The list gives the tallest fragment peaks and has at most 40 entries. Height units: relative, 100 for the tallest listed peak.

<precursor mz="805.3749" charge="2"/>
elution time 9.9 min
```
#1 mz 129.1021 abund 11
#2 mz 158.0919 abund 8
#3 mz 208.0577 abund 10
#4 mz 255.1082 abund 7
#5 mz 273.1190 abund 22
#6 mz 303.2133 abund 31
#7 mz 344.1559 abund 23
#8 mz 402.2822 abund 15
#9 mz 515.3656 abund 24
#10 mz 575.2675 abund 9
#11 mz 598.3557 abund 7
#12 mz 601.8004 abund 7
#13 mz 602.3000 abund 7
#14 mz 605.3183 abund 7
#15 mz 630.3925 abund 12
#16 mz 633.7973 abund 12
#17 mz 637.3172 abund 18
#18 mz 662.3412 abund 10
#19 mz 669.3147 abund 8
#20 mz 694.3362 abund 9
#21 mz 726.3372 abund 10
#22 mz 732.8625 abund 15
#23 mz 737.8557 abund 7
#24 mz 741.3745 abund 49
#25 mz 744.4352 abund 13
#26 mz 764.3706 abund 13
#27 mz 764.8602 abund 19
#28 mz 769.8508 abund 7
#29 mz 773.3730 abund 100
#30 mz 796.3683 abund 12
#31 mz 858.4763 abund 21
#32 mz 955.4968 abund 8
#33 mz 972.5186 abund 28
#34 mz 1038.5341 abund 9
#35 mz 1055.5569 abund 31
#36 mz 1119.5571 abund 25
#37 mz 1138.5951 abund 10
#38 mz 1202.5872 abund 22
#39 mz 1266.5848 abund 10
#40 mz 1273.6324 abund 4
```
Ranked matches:
  ASNAM(ox)M(ox)NNNDLVRK (near certain, 99%)
Mods: oxidation on M5 and oxidation on M6
Elemental formula: C62H108N22O24S2
Calculated mass: 1608.7348 Da
Error: +0.3 ppm
Matched intensity: 75%
From protein: Tropomodulin-1 (TMOD1, P28289)
Neutral mass: 1608.735 Da
Residues whose order the peaks leave open: R13-K14
Matched peaks:
y2	303.2133
y3	402.2822
y4	515.3656
y5	630.3925
y6	744.4352
y7	858.4763
y8	972.5186
y9	1119.5571
y10	1266.5848
y10^2	633.7973
y11^2	669.3147
y12^2	726.3372
y13^2	769.8508
b3	273.1190
b4	344.1559
y1-H2O	129.1021
y8-NH3	955.4968
y9-CH4SO	1055.5569
y10-CH4SO	1202.5872
y10-CH4SO^2	601.8004
y11-CH4SO	1273.6324
y11-CH4SO^2	637.3172
y12-CH4SO^2	694.3362
y13-CH4SO^2	737.8557
b3-H2O	255.1082
p-CH4SO^2	773.3730
p-H2O^2	796.3683
y10-CH4SO^2 iso1	602.3000

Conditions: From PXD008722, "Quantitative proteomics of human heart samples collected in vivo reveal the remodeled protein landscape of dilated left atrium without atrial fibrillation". The sample originates from Homo sapiens. Recorded for this sample: material: right atrium biopsy; clinical group: mitral valve regurgitation; fraction: 1. Enzyme used for proteolysis: trypsin. MS2 spectra: HCD, acquired on Q Exactive.